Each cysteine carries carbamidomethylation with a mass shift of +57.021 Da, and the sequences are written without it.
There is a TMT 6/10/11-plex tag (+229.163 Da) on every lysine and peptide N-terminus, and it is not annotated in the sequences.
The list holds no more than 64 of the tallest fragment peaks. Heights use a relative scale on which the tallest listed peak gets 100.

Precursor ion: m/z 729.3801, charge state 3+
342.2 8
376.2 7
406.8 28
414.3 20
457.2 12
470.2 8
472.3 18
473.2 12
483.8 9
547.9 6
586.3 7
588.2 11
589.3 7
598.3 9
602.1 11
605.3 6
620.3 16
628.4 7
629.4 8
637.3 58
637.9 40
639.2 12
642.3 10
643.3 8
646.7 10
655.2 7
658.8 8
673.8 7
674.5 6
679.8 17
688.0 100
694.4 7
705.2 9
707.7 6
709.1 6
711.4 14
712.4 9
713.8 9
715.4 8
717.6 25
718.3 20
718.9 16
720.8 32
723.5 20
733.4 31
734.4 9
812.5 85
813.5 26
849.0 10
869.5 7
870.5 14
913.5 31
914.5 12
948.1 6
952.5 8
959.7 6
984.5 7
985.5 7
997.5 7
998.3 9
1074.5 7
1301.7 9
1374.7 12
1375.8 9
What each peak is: 472.3 -> y4, 586.3 -> y5 +N, 812.5 -> y7 +PE, 406.8 -> y7(2+), 913.5 -> y8 +T, 984.5 -> y9 +A, 620.3 -> b4, 733.4 -> b5 +L, 959.7 -> b7 +PE, 1074.5 -> b8 +D, 602.1 -> b9(2+) +Q, 637.3 -> b10(2+) +A, 1374.7 -> b11 +T, 688.0 -> b11(2+), 483.8 -> y9-H2O(2+), 547.9 -> y10-H2O(2+), 605.3 -> y11-H2O(2+), 628.4 -> b10-H2O(2+), 849.0 -> b14-H2O(2+), 948.1 -> b16-H2O(2+), 997.5 -> b17-H2O(2+), 457.2 -> b3 or y8(2+), 723.5 -> precursor-H2O(3+), 734.4 -> b5+i, 813.5 -> y7+i, 914.5 -> y8+i, 1375.8 -> b11+i
Leading candidate: LGGYLPEDQATPENPTVR
Assignment confidence: confident, 99%
Modified residues: only the fixed ones; Calculated monoisotopic mass: 2185.1218 Da; Error: -1.5 ppm; Explained intensity: 57%; Bonds covered: 9 of 17; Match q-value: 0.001; From protein: DnaJ heat shock protein family (Hsp40) member C13 (Dnajc13, A0A8I6AFJ7)

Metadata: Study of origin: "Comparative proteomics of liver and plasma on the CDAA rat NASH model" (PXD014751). Organism: Rattus norvegicus. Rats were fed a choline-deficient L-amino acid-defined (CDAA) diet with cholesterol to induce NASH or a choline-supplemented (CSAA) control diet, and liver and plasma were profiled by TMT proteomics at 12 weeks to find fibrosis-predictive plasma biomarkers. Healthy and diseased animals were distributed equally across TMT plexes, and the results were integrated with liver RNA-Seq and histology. Conditions of this sample: strain: Han Wistar (RjHan:WI); time: 12 weeks on diet; diet: CDAA and CSAA animals mixed in one TMT plex. Digestion protease: trypsin. How were the spectra acquired? On Orbitrap Fusion Lumos, using CID. Fragments were measured at unit resolution, so match them within 0.5 m/z.